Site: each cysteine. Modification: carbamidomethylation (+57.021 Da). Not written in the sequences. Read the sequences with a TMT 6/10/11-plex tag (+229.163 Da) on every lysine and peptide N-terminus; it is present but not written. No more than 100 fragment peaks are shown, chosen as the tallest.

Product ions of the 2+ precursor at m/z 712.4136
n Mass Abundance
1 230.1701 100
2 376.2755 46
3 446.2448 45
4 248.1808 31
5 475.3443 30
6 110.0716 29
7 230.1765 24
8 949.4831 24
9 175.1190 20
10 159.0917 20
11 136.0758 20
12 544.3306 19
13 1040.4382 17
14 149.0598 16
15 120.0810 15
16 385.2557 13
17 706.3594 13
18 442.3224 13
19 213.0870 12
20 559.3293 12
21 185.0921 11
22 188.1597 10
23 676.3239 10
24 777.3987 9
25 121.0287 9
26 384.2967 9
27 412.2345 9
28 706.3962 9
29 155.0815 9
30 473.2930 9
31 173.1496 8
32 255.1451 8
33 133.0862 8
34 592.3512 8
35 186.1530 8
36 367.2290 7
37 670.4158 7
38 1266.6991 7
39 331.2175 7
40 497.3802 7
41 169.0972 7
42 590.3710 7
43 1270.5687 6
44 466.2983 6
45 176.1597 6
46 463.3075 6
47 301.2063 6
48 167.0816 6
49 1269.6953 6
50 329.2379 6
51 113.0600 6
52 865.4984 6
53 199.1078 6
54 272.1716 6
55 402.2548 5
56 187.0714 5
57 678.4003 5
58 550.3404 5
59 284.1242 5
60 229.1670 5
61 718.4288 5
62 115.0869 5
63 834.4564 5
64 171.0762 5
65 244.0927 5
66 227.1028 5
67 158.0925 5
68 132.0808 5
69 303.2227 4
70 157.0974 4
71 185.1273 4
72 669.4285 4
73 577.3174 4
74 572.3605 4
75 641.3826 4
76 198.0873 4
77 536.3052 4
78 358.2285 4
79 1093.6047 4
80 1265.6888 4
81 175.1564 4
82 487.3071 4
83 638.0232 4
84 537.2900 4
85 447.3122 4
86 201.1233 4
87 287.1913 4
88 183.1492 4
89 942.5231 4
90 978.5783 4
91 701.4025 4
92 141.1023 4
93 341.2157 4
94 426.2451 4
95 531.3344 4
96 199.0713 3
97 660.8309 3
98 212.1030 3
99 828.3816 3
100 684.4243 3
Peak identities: 230.1701 cleaved tag, 376.2755 y_1, 446.2448 b_2, 475.3443 y_2, 949.4831 b_6, 120.0810 immonium F, 559.3293 b_3, 706.3962 b_4, 331.2175 b_1, 590.3710 y_3, 865.4984 y_5, 678.4003 a_4, 718.4288 y_4, 834.4564 b_5, 303.2227 a_1, 572.3605 y_3-H2O, 1093.6047 y_7, 978.5783 y_6, 701.4025 y_4-NH3, 531.3344 a_3
Best match: TDLFQDVK (99%)
Molecular formula: C59[13C]8H108N12[15N]2O19 | Mass error: +0.2 ppm | Organism: Homo sapiens | Stretches of unproven order: none

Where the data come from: The sample was sourced from Homo sapiens. Experimental condition: run type: fraction series; material: cells; fraction: 4. Cleavage enzyme: trypsin. Recorded with HCD fragmentation (instrument: Q Exactive HF).